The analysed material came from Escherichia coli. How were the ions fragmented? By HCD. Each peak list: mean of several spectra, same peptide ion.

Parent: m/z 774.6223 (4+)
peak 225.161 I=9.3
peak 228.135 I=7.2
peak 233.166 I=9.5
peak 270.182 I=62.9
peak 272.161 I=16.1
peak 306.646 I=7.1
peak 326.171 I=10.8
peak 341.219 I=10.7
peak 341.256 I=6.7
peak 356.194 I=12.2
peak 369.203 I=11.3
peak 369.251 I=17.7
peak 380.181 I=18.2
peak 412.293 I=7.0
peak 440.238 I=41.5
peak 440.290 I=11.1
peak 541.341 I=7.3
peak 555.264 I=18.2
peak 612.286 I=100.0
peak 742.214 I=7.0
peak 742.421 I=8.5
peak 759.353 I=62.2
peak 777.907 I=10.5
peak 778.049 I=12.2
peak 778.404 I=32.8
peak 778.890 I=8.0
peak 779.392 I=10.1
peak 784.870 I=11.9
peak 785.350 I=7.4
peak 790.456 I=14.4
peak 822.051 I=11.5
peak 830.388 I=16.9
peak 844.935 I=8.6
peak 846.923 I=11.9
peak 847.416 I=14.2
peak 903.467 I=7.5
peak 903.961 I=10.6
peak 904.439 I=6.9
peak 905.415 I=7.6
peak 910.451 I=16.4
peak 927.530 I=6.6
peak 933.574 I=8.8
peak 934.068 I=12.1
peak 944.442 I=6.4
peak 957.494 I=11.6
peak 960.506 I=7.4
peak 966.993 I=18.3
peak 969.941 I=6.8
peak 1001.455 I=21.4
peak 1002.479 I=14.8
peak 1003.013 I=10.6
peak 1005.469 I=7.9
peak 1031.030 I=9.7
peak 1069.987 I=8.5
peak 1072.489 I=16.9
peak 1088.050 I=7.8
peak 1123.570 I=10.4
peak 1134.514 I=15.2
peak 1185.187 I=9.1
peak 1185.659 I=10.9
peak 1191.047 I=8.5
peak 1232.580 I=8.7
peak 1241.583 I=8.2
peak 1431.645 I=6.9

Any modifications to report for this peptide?
Yes, the following: carbamylation on M6.

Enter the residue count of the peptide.
It contains 30 residues.

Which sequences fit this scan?
GVIVAM[+43.0058]TLEEAEAAVHDMLAGNAFGDAGHR
Conf.: confident, 99%

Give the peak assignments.
b3 270.182 | y6 2+ 306.646 | a4 341.256 | internal-LAGN 356.194 | y3 369.203 | b4 369.251 | y7 2+ 380.181 | a5 412.293 | y4 440.238 | b5 440.290 | y5 555.264 | y6 612.286 | y7 759.353 | y15 2+ 784.870 | y8 830.388 | y18 2+ 905.415 | y9 944.442 | b9 957.494 | y19 2+ 969.941 | y10 1001.455 | y20 2+ 1005.469 | y21 2+ 1069.987 | y11 1072.489 | y22 2+ 1134.514 | y23 2+ 1191.047 | y24-H2O 2+ 1232.580 | y24 2+ 1241.583 | y14 1431.645

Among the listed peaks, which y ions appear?
y3, y4, y5, y6, y7, y8, y9, y10, y11, y14, y15, y18, y19, y20, y21, y22, y23 and y24.